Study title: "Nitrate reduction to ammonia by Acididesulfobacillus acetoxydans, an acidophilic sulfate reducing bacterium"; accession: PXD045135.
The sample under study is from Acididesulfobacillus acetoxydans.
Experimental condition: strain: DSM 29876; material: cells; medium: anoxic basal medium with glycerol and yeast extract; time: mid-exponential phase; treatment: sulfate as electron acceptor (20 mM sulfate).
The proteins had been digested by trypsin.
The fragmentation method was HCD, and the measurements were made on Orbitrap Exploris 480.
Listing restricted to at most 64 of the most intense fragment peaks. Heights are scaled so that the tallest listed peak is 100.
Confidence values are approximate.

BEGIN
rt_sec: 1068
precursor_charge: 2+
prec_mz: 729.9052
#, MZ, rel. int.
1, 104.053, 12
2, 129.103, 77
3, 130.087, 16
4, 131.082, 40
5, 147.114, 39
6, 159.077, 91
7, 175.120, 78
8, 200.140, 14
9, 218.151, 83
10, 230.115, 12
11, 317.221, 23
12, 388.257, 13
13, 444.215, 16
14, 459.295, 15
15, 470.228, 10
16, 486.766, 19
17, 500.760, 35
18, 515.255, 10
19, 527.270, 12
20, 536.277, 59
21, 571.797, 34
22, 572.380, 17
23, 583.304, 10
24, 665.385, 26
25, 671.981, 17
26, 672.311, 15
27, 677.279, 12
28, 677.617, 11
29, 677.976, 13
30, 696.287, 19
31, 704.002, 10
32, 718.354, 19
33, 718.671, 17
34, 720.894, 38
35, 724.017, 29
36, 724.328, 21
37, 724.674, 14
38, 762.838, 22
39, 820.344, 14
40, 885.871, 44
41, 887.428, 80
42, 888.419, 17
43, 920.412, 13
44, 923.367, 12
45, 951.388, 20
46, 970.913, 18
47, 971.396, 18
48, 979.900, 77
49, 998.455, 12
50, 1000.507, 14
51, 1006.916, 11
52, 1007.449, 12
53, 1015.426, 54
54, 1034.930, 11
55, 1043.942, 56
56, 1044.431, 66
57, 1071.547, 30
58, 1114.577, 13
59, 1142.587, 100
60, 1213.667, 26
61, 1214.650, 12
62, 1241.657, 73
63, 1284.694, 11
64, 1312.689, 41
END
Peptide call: ERTQSLGDIAAVAK
Reliability: confident
Close rivals: none found
Mods: none; Share of listed intensity explained: 49%; Backbone bonds with an ion: 8 of 13; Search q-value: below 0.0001; Protein's organism: Acididesulfobacillus acetoxydans; Neutral mass: 1457.796 Da; Order taken from the database: R2-Q4, S5-D8
Explained peaks:
- y1, 147.114
- y2, 218.151
- y3, 317.221
- y4, 388.257
- y5, 459.295
- y6, 572.380
- y13++, 665.385
- b4, 515.255
- b8, 887.428
- b8++, 444.215
- b9, 1000.507
- b9++, 500.760
- b10, 1071.547
- b10++, 536.277
- b11, 1142.587
- b11++, 571.797
- b12, 1241.657
- b13, 1312.689
- y1-H2O, 129.103
- y1-NH3, 130.087
- y2-H2O, 200.140
- b10-H2O++, 527.270
- a12, 1213.667
- a13, 1284.694
- precursor-H2O++, 720.894
- int. TQ, 230.115